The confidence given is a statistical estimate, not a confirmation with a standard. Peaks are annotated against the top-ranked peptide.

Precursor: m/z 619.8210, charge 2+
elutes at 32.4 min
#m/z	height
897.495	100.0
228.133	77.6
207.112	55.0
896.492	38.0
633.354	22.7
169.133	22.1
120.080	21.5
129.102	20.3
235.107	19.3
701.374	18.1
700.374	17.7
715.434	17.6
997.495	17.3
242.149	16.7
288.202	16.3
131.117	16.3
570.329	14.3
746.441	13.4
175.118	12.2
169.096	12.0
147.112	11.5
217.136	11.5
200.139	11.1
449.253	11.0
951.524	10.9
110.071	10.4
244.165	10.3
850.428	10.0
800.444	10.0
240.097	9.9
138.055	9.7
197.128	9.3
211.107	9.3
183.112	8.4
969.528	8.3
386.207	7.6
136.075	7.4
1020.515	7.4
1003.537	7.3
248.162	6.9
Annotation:
imm. F: 120.080
y1-18: 129.102
y9: 997.495
b2: 242.149
y1: 147.112
y2: 244.165
y8: 850.428
imm. Y: 136.075
First choice: IQFGPSTYTPK, 0.85
Formula: C58H87N13O17
Error: -5.5 ppm
Share of listed intensity explained: 16%
Backbone bonds with an ion: 4 of 10
Neutral mass: 1237.627 Da

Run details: Digestion of the proteins employed trypsin. The spectra come from Orbitrap Exploris 480, and fragmentation was by HCD.